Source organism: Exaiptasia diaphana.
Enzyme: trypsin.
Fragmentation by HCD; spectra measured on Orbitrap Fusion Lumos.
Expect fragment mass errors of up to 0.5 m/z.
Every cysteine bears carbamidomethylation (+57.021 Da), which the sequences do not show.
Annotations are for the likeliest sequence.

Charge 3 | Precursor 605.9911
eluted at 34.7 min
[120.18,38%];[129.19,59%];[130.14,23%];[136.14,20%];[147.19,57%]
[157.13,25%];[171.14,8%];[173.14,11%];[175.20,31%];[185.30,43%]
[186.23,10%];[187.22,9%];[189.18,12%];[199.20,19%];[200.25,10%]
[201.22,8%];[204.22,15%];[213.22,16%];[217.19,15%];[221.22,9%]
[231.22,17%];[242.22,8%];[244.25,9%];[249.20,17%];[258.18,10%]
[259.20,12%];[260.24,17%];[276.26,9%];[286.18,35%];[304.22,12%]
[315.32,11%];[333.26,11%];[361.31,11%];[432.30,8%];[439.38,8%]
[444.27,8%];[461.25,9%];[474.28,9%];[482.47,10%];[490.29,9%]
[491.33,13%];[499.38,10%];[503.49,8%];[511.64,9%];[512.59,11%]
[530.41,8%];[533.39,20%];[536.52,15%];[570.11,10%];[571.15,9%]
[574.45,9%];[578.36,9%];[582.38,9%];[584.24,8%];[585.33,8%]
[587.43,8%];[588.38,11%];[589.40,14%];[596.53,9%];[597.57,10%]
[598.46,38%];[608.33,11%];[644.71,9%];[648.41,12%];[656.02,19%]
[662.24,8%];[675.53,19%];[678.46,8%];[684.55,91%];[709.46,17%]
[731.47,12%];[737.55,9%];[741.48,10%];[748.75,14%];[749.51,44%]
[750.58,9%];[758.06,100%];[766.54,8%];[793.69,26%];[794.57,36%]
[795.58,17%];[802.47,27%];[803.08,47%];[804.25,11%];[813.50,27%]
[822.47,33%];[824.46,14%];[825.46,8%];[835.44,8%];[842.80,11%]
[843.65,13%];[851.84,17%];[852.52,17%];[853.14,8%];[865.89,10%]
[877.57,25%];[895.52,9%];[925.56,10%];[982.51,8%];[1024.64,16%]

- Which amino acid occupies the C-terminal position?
  Residue: lysine (K).

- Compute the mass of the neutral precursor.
  Multiplying (m/z − 1.00728) by 3 gives a neutral mass of 1814.951 Da.

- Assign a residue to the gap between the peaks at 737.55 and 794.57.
  The interval measures 57.02 and matches glycine (G), residue mass 57.02.

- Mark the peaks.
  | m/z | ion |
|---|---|
| 129.19 | y1-H2O |
| 147.19 | y1 |
| 185.30 | a2 |
| 120.18 | F immonium |
| 794.57 | b8 |
| 802.47 | y15²⁺ |
| 795.58 | b8 iso1 |
| 709.46 | y6 or a7 |
| 851.84 | y16²⁺ |
| 213.22 | b2 |
| 204.22 | y2 |
| 824.46 | y7 |
| 608.33 | y5 |
| 333.26 | y3 |
| 925.56 | y8 |
| 482.47 | b4 |
| 737.55 | b7 |
| 461.25 | y4 |
| 835.44 | b16²⁺ |
| 825.46 | y7 iso1 |
| 678.46 | b13²⁺ |
| 444.27 | y4-NH3 |
| 662.24 | b6-H2O |

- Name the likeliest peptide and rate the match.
  IVLRPTGGPTDTFQEGK, confident, 99%

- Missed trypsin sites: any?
  No missed sites.

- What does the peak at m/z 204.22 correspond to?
  m/z 204.22: y2, the last 2 residues (GK), charge 1+.

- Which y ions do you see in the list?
  y1, y2, y3, y4, y5, y7, y8, y15 and y16.

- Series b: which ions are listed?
  b2, b4, b7, b8, b13 and b16.